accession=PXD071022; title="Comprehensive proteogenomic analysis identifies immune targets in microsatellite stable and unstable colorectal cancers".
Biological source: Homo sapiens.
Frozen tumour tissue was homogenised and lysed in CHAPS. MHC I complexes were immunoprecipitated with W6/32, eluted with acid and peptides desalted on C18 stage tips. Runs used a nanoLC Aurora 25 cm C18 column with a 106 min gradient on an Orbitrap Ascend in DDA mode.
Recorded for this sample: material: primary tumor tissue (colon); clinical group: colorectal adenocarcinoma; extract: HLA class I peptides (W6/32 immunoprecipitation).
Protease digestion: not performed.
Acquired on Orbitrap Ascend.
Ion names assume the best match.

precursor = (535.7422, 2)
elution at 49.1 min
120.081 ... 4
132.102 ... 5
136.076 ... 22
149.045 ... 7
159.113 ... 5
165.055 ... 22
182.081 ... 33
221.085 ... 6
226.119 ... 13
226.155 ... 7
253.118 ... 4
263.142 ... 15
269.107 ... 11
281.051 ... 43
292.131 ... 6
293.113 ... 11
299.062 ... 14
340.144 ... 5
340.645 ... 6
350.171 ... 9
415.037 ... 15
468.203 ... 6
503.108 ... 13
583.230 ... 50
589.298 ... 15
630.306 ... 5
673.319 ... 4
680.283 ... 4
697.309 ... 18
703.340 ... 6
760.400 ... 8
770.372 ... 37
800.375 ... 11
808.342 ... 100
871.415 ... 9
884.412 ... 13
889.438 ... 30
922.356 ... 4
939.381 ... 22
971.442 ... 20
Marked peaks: 132.10 = y1 +L; 263.14 = y2 +M; 269.11 = b2 +MH; 340.14 = b3 +A; 468.20 = b4 +Q; 583.23 = b5 +D; 680.28 = b6 +P; 340.65 = b6^2+; 808.34 = b7 +Q; 939.38 = b8 +M; 922.36 = b8-NH3
Shortlist:
- MHAQDPQML (99%)
Mods: none | Error: +1.3 ppm | Intensity explained: 36% | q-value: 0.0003 | Protein match: LIM domain-binding protein 1 (LDB1, Q86U70) | Location: 215-223 | Taxon: Homo sapiens | Precursor neutral mass: 1069.470 Da | Order not shown by the fragments: M1-H2